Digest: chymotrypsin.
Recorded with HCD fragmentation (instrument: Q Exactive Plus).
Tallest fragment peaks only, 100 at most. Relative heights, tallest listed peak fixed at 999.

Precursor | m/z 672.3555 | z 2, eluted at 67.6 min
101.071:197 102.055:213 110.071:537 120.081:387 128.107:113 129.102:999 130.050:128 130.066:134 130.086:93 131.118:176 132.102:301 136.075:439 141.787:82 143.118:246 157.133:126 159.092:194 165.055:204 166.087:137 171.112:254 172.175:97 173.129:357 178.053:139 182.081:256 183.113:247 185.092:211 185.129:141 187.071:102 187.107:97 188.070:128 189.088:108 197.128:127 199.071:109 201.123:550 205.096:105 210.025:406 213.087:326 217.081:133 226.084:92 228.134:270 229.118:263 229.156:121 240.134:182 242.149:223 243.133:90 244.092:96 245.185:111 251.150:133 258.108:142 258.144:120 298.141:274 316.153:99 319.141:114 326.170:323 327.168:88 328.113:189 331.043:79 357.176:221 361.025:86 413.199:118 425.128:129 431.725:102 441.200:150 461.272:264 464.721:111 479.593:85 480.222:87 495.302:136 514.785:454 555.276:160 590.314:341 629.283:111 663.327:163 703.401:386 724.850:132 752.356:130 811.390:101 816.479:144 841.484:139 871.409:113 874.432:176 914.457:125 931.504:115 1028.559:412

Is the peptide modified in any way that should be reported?
No, there is none to report.

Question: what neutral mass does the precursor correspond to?
Applying (m/z − 1.00728) × 2 yields 1342.696 Da.

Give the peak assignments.
| m/z | ion |
|---|---|
| 132.102 | y1 |
| 461.272 | y4 |
| 590.314 | y5 |
| 703.401 | y6 |
| 816.479 | y7 |
| 931.504 | y8 |
| 1028.559 | y9 |
| 514.785 | y9^2 |
| 201.123 | b2 |
| 316.153 | b3 |
| 413.199 | b4 |
| 228.134 | y2-H2O |
| 229.118 | y2-NH3 |
| 183.113 | b2-H2O |
| 298.141 | b3-H2O |
| 173.129 | a2 |
| 326.170 | int. PDL |
| 328.113 | int. DPD |
| 441.200 | int. DPDL |
| 102.055 | imm. E |

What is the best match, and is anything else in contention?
{"VTDPDLIEKSNL": "99%"}

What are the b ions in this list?
b2, b3 and b4.

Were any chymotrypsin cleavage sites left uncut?
The missed-cleavage count is 1, with no cut after L6.

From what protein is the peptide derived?
Ubiquitin-like modifier-activating enzyme 6 (UBA6, A0AVT1), residues 495 to 506.

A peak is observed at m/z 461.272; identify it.
The peak at m/z 461.272 is y4: the last 4 residues (KSNL), charge 1+.